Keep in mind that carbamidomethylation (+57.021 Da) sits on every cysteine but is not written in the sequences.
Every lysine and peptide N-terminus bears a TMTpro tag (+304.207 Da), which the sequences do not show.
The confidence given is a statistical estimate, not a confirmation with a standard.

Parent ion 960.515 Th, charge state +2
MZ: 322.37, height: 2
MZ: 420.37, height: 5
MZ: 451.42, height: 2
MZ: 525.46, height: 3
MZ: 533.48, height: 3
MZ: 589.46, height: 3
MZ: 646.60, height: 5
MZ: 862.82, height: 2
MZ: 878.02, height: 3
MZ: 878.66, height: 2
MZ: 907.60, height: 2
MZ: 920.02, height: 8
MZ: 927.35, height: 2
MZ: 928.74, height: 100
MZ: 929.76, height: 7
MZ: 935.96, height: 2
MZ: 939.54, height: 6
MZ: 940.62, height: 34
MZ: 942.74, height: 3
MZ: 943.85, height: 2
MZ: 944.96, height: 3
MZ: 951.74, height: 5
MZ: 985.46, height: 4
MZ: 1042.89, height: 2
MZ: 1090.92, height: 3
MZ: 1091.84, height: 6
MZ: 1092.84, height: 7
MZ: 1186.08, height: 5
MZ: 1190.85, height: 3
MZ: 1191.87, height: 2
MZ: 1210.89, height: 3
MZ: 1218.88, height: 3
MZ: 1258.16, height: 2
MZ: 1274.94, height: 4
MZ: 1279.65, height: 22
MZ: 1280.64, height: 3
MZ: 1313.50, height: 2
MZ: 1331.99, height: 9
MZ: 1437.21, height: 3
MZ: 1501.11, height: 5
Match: DLISNNEQLPM[+15.9949]LGR
Probability correct: 90%
Modifications: oxidation on M11 | Formula: C75[13C]7H139N21[15N]2O27S | Calculated monoisotopic mass: 1919.0107 Da | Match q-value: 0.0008 | Protein: HLA class II histocompatibility antigen gamma chain (CD74, P04233) | Protein positions: 22-35 | Organism: Homo sapiens | Precursor neutral mass: 1919.015 Da
Marked peaks:
MZ: 322.37, height: 2, ion: ?
MZ: 420.37, height: 5, ion: b1
MZ: 451.42, height: 2, ion: ?
MZ: 525.46, height: 3, ion: ?
MZ: 533.48, height: 3, ion: b2
MZ: 589.46, height: 3, ion: y5
MZ: 646.60, height: 5, ion: b3
MZ: 862.82, height: 2, ion: ?
MZ: 878.02, height: 3, ion: ?
MZ: 878.66, height: 2, ion: ?
MZ: 907.60, height: 2, ion: ?
MZ: 920.02, height: 8, ion: ?
MZ: 927.35, height: 2, ion: ?
MZ: 928.74, height: 100, ion: ?
MZ: 929.76, height: 7, ion: ?
MZ: 935.96, height: 2, ion: ?
MZ: 939.54, height: 6, ion: ?
MZ: 940.62, height: 34, ion: ?
MZ: 942.74, height: 3, ion: y8-NH3
MZ: 943.85, height: 2, ion: ?
MZ: 944.96, height: 3, ion: ?
MZ: 951.74, height: 5, ion: precursor-H2O++
MZ: 985.46, height: 4, ion: ?
MZ: 1042.89, height: 2, ion: ?
MZ: 1090.92, height: 3, ion: b7
MZ: 1091.84, height: 6, ion: ?
MZ: 1092.84, height: 7, ion: ?
MZ: 1186.08, height: 5, ion: ?
MZ: 1190.85, height: 3, ion: a8
MZ: 1191.87, height: 2, ion: ?
MZ: 1210.89, height: 3, ion: ?
MZ: 1218.88, height: 3, ion: b8
MZ: 1258.16, height: 2, ion: ?
MZ: 1274.94, height: 4, ion: y11
MZ: 1279.65, height: 22, ion: ?
MZ: 1280.64, height: 3, ion: ?
MZ: 1313.50, height: 2, ion: ?
MZ: 1331.99, height: 9, ion: b9
MZ: 1437.21, height: 3, ion: ?
MZ: 1501.11, height: 5, ion: y13

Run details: Organism: Homo sapiens. Sample details: strain: Ramos; material: cells. Cleavage enzyme: trypsin. Fragmentation = CID. Fragment tolerance: 0.5 m/z.